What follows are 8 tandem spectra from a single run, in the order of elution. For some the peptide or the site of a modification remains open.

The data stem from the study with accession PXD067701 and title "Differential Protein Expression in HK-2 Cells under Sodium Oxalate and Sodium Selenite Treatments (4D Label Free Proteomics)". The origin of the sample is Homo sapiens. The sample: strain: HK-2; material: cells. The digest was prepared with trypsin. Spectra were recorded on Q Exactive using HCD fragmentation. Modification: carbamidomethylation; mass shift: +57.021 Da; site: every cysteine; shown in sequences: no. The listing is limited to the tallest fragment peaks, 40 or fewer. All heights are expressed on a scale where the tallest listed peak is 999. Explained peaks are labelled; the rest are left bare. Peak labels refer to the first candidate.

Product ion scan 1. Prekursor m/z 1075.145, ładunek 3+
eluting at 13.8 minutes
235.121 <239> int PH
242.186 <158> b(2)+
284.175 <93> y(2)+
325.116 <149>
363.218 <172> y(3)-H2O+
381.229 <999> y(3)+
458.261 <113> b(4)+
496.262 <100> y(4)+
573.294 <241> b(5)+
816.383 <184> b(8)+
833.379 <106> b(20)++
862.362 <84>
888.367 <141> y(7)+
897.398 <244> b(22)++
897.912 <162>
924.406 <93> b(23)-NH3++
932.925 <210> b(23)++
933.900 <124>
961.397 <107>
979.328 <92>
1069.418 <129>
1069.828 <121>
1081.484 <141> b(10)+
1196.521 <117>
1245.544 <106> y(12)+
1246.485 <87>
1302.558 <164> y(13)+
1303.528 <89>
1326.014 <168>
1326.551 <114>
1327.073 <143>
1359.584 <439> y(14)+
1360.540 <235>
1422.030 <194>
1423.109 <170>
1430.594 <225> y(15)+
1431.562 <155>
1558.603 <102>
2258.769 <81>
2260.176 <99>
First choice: LKTDN[+0.9840]AGDQHGGGGGGGGGAGAAGGGGGGENYDDPHK
Assignment confidence: 85%
Next best: something unlisted (prob. 15%)
Intensity explained: 60%
From protein: Heterogeneous nuclear ribonucleoprotein L (HNRNPL, P14866)

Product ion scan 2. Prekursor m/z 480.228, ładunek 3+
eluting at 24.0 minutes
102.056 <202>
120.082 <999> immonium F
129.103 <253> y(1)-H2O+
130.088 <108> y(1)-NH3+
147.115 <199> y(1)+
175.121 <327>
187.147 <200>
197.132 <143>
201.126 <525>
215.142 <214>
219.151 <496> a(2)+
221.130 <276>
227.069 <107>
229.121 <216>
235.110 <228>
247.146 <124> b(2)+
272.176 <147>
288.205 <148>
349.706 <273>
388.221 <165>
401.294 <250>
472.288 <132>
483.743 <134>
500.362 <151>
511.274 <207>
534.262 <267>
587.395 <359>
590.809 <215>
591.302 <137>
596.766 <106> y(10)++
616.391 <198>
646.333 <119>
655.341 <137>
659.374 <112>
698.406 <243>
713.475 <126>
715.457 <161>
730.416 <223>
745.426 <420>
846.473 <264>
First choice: FVTFDDHDTVDK
Assignment confidence: 30%
Next best: something unlisted (prob. 70%)

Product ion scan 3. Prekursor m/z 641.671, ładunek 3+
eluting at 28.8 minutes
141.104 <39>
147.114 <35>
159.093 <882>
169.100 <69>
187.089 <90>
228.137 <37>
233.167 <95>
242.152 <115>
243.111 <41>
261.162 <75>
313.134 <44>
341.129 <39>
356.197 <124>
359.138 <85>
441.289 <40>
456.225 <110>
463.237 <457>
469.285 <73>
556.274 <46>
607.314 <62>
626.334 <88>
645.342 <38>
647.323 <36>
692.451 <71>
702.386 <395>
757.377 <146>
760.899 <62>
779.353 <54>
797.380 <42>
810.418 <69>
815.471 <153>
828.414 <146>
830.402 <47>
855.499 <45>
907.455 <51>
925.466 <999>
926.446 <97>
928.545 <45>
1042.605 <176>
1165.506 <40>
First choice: no peptide assigned

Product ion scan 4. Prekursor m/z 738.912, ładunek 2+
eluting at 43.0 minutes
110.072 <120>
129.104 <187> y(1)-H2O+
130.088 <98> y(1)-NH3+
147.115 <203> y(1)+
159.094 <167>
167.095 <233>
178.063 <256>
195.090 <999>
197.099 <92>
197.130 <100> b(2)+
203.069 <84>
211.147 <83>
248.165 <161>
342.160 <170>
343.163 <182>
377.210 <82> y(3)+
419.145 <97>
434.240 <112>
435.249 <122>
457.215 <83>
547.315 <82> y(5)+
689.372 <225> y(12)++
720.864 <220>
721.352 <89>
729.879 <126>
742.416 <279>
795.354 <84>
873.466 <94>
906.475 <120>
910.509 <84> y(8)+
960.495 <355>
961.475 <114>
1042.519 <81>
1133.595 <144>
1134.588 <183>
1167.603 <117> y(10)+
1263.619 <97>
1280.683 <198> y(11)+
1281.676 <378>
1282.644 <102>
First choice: VPLEQTYVGITEK
Assignment confidence: 99%
Intensity explained: 20%
From protein: U5 small nuclear ribonucleoprotein 200 kDa helicase (SNRNP200, O75643)
Peptide ends: one end was not made by the enzyme

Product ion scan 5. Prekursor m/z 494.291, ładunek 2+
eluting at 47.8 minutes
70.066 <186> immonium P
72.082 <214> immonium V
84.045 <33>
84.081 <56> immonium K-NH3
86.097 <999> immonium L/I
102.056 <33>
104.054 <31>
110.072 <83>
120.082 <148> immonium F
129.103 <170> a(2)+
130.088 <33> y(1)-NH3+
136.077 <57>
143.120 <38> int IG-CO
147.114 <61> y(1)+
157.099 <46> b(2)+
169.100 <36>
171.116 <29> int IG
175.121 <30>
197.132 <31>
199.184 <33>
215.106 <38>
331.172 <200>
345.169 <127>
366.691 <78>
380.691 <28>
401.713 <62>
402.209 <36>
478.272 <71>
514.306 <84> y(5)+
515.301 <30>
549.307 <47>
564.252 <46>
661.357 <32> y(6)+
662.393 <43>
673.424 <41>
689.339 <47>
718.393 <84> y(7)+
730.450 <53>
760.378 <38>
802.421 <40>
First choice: GVIGFPNVGK
Assignment confidence: 70%
Next best: something unlisted (prob. 30%)

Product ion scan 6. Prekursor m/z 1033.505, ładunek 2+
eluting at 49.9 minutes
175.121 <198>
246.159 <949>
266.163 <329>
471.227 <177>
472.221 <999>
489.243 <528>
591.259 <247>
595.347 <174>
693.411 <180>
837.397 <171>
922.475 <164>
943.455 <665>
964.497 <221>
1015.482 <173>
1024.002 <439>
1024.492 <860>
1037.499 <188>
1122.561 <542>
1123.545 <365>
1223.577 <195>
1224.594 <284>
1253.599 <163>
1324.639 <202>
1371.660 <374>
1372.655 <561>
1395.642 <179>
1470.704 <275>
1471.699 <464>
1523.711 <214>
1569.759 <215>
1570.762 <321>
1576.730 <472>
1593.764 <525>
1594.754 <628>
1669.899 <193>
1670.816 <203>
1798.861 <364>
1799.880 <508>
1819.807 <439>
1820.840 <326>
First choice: unknown

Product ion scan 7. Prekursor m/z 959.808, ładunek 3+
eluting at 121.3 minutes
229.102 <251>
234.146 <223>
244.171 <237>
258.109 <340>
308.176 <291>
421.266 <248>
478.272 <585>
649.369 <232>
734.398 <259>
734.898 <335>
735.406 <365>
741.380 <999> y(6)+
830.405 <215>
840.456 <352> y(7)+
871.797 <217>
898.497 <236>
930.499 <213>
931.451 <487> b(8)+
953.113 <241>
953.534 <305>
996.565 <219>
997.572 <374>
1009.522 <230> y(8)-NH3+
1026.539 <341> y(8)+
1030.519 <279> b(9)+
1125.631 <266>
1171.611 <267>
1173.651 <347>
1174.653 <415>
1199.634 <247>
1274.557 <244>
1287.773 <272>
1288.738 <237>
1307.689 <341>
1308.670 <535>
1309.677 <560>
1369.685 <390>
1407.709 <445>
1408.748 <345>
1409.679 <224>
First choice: TPPQCFTVVFDTGSSNLWVPSIHCK
Assignment confidence: 60%
Next best: something unlisted (prob. 40%)

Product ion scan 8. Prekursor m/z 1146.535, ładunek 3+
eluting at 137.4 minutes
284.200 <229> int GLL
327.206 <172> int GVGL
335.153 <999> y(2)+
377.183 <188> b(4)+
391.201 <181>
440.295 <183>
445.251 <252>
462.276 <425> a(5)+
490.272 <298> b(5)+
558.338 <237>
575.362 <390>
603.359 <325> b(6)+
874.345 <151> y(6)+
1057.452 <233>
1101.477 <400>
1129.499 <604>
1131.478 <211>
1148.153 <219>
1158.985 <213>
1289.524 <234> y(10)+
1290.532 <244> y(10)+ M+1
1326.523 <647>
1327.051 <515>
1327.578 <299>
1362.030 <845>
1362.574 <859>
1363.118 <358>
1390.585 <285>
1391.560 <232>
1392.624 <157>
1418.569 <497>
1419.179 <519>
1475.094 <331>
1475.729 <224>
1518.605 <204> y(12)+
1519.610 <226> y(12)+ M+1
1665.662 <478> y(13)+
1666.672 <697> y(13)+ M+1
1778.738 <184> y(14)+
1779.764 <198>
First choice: YGVGLLIAGYDDMGPHIFQTCPSANYFDCR
Assignment confidence: 90%
Intensity explained: 36%
From protein: Proteasome subunit alpha type-1 (PSMA1, P25786)
Peptide ends: one end was not made by the enzyme